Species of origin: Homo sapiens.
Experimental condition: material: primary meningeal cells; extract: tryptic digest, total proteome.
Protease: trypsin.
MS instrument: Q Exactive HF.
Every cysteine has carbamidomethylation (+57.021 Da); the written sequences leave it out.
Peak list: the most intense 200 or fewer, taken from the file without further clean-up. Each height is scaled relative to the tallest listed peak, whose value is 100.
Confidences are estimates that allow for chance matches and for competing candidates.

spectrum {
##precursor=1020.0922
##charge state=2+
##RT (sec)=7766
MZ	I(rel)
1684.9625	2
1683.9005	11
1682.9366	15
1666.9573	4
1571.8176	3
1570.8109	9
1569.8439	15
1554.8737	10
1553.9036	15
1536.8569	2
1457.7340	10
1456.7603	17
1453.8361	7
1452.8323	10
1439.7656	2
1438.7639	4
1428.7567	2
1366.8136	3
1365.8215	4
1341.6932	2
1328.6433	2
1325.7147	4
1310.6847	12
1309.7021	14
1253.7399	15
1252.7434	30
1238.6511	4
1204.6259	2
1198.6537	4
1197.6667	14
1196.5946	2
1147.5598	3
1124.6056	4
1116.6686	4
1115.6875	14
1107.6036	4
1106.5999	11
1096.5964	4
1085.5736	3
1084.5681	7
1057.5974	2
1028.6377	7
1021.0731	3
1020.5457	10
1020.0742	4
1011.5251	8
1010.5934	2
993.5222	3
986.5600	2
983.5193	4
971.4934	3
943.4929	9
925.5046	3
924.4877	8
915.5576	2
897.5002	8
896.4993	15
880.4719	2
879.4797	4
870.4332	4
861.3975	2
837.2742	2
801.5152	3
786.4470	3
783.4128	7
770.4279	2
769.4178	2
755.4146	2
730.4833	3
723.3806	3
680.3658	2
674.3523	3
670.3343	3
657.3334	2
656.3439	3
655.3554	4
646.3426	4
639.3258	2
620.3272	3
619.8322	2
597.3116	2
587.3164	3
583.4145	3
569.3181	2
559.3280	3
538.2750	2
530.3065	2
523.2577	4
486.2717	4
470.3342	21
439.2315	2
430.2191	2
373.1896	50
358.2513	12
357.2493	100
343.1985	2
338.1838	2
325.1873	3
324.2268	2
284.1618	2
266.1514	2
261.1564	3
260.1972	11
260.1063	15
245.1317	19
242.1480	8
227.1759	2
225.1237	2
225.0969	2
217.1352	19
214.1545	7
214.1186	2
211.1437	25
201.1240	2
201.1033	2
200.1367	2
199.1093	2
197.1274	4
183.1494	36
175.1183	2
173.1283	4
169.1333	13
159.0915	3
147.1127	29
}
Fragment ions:
147.1127: y1
260.1972: y2
357.2493: y3
470.3342: y4
583.4145: y5
730.4833: y6
801.5152: y7
915.5576: y8
1028.6377: y9
1115.6875: y10
1252.7434: y11
1365.8215: y12
1452.8323: y13
1553.9036: y14
1666.9573: y15
245.1317: b2
373.1896: b3
486.2717: b4
587.3164: b5
674.3523: b6
924.4877: b8
1011.5251: b9
1124.6056: b10
1238.6511: b11
619.8322: b11++
1309.7021: b12
655.3554: b12++
1456.7603: b13
1569.8439: b14
1682.9366: b15
1536.8569: y14-NH3
569.3181: b5-H2O
656.3439: b6-H2O
657.3334: b6-NH3
769.4178: b7-H2O
993.5222: b9-H2O
1106.5999: b10-H2O
646.3426: b12-H2O++
1438.7639: b13-H2O
217.1352: a2
559.3280: a5
896.4993: a8
1428.7567: a13
173.1283: int(SL-CO)
183.1494: int(LP-CO)
201.1240: int(SL)
211.1437: int(LP)
214.1545: int(QI-CO)
225.0969: int(HS)
227.1759: int(LL)
242.1480: int(QI)
260.1063: int(MQ)
324.2268: int(LLP)
325.1873: int(QIT-H2O)
338.1838: int(SLH)
343.1985: int(QIT)
439.2315: int(TSLH)
358.2513: y3 M+1
770.4279: b7-H2O M+1
897.5002: a8 M+1
1107.6036: b10-H2O M+1
1253.7399: y11 M+1
1366.8136: y12 M+1
1439.7656: b13-H2O M+1
1453.8361: y13 M+1
Proposed sequence: LMQITSLHSLNAFLLPIK (0.99)
Calculated monoisotopic mass: 2038.1649 Da
Mass error: +2.4 ppm
Explained intensity: 74%
Cleavages seen: 16 of 17
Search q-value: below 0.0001
Residues whose order the peaks leave open: L1-M2